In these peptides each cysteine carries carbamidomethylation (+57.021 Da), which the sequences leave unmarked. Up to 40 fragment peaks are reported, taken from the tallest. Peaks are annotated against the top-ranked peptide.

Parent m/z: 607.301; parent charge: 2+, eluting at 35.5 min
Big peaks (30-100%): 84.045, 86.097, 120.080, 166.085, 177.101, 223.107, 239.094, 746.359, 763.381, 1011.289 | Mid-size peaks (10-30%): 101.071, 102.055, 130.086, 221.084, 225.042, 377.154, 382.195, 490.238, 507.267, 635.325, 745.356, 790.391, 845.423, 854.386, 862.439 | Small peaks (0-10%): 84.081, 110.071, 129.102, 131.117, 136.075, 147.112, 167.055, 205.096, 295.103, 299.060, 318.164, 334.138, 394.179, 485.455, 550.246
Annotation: 166.09 -> y_1 +F, 223.11 -> y_2 +G, 394.18 -> b_3 +QQH, 507.27 -> b_4 +L, 635.33 -> b_5 +Q, 318.16 -> b_5^2+, 763.38 -> b_6 +Q, 382.20 -> b_6^2+, 862.44 -> b_7 +V, 205.10 -> y_2-H2O, 334.14 -> y_3-H2O, 377.15 -> b_3-NH3, 490.24 -> b_4-NH3, 746.36 -> b_6-NH3, 845.42 -> b_7-NH3, 101.07 -> a_1, 84.05 -> imm. E-H2O, 86.10 -> imm. L/I, 102.06 -> imm. E, 110.07 -> imm. H, 120.08 -> imm. F
Best candidate: QQHLQQVEGF
Reliability: 50%
Next best: QQHIQQVEGF [50%]
Leucine and isoleucine cannot be told apart here.

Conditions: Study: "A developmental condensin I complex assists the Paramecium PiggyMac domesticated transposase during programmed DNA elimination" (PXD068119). Organism(s): Paramecium tetraurelia. Peptides were produced with trypsin as the protease. Source instrument: timsTOF Pro 2.